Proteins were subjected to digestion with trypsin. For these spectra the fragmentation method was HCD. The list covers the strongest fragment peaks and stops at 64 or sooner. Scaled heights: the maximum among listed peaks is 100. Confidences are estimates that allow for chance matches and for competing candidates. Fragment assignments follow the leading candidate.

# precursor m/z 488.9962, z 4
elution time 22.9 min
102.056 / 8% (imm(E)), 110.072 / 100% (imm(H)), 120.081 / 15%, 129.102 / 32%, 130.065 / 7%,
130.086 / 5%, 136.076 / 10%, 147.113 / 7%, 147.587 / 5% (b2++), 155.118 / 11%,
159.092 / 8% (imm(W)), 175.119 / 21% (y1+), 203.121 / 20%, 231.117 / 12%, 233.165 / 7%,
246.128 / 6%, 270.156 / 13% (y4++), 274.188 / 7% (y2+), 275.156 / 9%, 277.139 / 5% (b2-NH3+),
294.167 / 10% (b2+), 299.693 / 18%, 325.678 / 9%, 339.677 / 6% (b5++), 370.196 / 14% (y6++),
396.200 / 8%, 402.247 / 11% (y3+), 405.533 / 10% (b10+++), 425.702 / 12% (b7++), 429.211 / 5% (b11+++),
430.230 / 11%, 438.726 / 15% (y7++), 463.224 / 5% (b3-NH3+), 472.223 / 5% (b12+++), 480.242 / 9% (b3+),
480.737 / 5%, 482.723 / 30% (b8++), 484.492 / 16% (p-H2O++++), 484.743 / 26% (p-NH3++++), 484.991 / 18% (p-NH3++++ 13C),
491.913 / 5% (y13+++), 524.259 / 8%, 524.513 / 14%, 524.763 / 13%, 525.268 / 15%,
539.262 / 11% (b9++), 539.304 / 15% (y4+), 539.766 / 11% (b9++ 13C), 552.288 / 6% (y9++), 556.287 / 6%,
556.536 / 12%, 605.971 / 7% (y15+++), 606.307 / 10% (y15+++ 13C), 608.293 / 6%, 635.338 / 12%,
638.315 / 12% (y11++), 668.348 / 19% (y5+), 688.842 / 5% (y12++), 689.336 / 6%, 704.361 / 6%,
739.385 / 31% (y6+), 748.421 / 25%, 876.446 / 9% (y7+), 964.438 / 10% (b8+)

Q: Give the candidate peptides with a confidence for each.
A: HRWPTGDNIHAEHQVR
Posterior probability: 0.99

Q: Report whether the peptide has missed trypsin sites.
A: 1, namely after R2.

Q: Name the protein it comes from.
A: Pumilio homolog 1 (PUM1, Q14671), residues 108 to 123.

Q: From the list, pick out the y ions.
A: y1, y2, y3, y4, y5, y6, y7, y9, y11, y12, y13 and y15.